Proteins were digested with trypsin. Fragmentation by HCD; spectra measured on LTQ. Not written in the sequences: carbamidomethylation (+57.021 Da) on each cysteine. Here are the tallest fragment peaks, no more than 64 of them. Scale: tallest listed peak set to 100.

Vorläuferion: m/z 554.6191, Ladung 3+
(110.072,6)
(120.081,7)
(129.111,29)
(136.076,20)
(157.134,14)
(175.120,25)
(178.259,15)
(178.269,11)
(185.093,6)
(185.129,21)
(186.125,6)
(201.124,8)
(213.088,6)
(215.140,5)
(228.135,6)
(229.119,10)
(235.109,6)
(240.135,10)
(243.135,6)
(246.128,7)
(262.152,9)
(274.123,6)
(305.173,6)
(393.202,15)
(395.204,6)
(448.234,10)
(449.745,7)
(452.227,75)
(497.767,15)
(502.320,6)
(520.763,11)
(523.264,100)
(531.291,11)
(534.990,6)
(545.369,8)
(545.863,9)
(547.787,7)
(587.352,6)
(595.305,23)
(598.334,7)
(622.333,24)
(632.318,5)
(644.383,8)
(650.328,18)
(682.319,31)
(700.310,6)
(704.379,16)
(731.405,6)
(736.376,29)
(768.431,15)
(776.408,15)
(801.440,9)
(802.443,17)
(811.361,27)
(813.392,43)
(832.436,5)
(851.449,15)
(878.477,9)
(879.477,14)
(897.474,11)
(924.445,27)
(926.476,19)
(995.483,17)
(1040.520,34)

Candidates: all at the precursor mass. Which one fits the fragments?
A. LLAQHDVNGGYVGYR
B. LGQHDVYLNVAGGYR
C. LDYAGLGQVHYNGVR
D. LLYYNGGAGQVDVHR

Candidate B: LGQHDVYLNVAGGYR.

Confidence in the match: very strong
Assigned peaks:
110.072	immonium H
136.076	immonium Y
175.120	y1
228.135	int LN
395.204	y3
452.227	y4
520.763	b9++
523.264	y5
547.787	y10-NH3++
622.333	y6
632.318	b6-H2O
650.328	b6
736.376	y7
813.392	b7
832.436	y8-NH3
926.476	b8
1040.520	b9